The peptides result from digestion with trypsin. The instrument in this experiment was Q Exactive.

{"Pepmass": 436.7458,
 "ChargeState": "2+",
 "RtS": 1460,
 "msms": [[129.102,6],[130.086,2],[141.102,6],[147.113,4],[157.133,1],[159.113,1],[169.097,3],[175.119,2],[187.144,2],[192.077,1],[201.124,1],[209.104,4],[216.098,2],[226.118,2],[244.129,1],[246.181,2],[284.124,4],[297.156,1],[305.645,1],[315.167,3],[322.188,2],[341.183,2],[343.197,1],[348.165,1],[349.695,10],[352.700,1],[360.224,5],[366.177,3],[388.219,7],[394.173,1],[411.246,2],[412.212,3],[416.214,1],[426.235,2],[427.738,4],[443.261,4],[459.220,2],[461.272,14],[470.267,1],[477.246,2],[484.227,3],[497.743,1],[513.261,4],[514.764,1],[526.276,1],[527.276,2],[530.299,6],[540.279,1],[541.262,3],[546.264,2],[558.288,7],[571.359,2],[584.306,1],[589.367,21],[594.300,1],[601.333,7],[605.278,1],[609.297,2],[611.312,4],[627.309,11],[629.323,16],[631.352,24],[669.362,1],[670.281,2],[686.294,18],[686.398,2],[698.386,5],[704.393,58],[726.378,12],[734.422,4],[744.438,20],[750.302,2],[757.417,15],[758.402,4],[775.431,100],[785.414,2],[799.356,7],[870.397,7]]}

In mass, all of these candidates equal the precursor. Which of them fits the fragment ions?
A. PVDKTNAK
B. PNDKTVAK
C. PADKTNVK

PADKTNVK (C).

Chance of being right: 99%
What each peak is:
129.102 → y1-H2O
130.086 → y1-NH3
141.102 → a2
147.113 → y1
169.097 → b2
216.098 → int. TN
244.129 → int. DK
246.181 → y2
284.124 → b3
305.645 → b6-NH3(2+)
315.167 → int. ADK
343.197 → y3-NH3
352.700 → y6(2+)
360.224 → y3
388.219 → y7(2+)
416.214 → int. ADKT
427.738 → parent-H2O(2+)
443.261 → y4-H2O
459.220 → int. DKTN
461.272 → y4
571.359 → y5-H2O
589.367 → y5
609.297 → b6-H2O
627.309 → b6
698.386 → a7
704.393 → y6
726.378 → b7
757.417 → y7-H2O
758.402 → y7-NH3
775.431 → y7